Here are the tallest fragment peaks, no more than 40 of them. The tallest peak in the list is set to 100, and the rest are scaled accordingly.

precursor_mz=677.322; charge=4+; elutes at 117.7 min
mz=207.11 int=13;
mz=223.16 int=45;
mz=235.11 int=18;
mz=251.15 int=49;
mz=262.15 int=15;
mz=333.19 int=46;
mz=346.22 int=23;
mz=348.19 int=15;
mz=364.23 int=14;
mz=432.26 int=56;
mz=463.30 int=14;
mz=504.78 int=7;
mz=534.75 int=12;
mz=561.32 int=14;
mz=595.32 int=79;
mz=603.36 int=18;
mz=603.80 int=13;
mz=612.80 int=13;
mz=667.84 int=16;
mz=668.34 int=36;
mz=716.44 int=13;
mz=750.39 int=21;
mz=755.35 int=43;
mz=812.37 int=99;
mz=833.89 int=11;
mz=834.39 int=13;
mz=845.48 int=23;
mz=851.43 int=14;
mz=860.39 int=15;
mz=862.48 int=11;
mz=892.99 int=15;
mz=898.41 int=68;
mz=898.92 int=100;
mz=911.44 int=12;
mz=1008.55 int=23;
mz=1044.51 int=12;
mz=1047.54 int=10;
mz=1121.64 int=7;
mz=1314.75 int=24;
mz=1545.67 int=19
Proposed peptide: HILVDGDTLSYHGNSGEVGC(+57.02)YVASR
Confidence: high, 99%
Molecular formula: C115H176N34O40S | Theoretical neutral mass: 2705.2504 Da | Intensity explained: 66% | Cleavages seen: 12 of 24
Marked peaks: 262.15 = y2, 333.19 = y3, 432.26 = y4, 595.32 = y5, 755.35 = y6, 812.37 = y7, 911.44 = y8, 251.15 = b2, 364.23 = b3, 463.30 = b4, 851.43 = b8, 833.89 = b16++, 898.41 = b17++, 346.22 = b3-H2O, 223.16 = a2, 834.39 = b16++ iso1, 898.92 = b17++ iso1

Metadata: The sample was taken from Homo sapiens. Experimental condition: material: peripheral blood mononuclear cell nuclear extract; treatment: none (nuclear proteome); extract: nuclear extract, FASP digest; method: label-free, SAX fractionation; fraction: SAX pH 5. Enzymatic digestion was performed using trypsin. The fragments were produced by HCD.